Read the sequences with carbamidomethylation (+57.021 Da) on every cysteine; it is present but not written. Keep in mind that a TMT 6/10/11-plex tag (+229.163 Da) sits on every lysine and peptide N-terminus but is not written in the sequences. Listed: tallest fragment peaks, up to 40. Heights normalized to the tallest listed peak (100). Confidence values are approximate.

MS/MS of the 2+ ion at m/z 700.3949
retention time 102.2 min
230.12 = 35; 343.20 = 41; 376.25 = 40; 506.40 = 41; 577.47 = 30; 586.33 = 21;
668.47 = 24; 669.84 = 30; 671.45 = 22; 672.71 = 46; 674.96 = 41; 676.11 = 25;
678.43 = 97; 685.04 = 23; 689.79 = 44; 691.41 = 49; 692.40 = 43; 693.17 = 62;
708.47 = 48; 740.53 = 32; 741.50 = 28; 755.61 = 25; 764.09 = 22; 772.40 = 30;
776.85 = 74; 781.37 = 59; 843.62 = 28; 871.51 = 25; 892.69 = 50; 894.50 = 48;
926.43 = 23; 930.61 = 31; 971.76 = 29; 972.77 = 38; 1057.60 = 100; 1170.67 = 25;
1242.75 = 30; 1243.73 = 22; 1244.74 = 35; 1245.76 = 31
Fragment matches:
376.25  y1
577.47  y3
708.47  y4
894.50  y5
1057.60  y6
343.20  b1
506.40  b2
691.41  prec-H2O++
Peptide: IYWMNSK (confidence 0.99)
Modified residues: only the fixed ones
Formula: C60[13C]8H104N12[15N]2O15S
Mass error: +1.2 ppm
Matched intensity: 26%
Bonds covered: 5 of 6
From protein: Neural cell adhesion molecule L1 (L1CAM, P32004)
Location: 169-175
Species: Homo sapiens
Residues whose order the peaks leave open: N5-S6

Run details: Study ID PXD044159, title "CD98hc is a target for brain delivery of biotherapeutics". The sample under study is from Homo sapiens. Proteins were proteolysed with trypsin. The peptide ions were fragmented by CID; the mass spectrometer was Orbitrap Fusion. Low-resolution MS/MS; allow 0.5 m/z on fragment masses.